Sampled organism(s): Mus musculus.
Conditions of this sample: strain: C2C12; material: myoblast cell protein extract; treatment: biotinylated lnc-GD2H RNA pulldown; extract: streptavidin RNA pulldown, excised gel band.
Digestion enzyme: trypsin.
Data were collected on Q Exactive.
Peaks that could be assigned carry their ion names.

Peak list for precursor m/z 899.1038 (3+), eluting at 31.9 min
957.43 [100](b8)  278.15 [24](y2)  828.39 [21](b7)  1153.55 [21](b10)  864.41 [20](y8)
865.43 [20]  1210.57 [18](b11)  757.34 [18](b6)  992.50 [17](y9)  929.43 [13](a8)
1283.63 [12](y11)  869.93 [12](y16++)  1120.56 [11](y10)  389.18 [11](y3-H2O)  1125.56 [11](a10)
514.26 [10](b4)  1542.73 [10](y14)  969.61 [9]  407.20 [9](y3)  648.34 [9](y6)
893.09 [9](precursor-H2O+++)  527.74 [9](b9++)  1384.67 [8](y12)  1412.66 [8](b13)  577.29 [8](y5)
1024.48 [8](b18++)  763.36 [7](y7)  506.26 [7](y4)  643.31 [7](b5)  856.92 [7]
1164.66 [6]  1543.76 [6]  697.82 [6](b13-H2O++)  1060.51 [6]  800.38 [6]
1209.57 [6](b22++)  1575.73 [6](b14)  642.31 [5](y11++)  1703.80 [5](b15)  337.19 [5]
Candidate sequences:
1) LREDENAEPVGTTYQKTDAAVEMK | firm
Mods: none
Theoretical neutral mass: 2694.2807 Da
Mass error: +3.3 ppm
Matched intensity: 87%
Bonds covered: 19 of 23
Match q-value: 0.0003
Protein: Drebrin (Dbn1, Q9QXS6)
Protein's organism: Mus musculus
Precursor neutral mass: 2694.290 Da
Residues the ladder does not order: L1-D4, M23-K24